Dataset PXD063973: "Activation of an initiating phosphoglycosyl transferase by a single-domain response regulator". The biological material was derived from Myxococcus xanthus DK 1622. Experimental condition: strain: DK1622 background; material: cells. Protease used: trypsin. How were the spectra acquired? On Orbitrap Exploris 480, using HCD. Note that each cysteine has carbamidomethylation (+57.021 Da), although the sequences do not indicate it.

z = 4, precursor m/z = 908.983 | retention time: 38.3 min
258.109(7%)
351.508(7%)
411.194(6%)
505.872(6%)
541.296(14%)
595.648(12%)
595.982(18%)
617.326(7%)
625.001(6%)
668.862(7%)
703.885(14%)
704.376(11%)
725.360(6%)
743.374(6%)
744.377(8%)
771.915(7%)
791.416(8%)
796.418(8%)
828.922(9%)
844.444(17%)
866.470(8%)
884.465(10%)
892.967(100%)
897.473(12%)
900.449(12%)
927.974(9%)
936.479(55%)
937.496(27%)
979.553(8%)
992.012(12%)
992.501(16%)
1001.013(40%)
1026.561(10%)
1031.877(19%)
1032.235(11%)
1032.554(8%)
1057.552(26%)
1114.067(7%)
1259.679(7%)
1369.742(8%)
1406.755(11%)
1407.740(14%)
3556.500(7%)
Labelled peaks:
  844.444 y16++
  892.967 y17++ +P
  595.648 y17+++
  936.479 y18++ +S
  1001.013 y19++ +E
  1057.552 y20++ +L
  1114.067 y21++ +L
  541.296 b5+
  796.418 b8+ +PSA
  897.473 b9+ +T
  1406.755 b14+
  884.465 y17-NH3++
  927.974 y18-NH3++
  992.012 y19-H2O++
  992.501 y19-NH3++
  258.109 QE internal
  595.982 y17+++ iso1
Candidate: GLIQEPSATPLLDALLESPPPEAALRPTEAHVDGK
Assignment confidence: probable
Formula: C161H262N42O53
Matched intensity: 60%
Cleavages seen: 9 of 34
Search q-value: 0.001
Neutral mass: 3631.903 Da
Peptide ends: one end was not made by the enzyme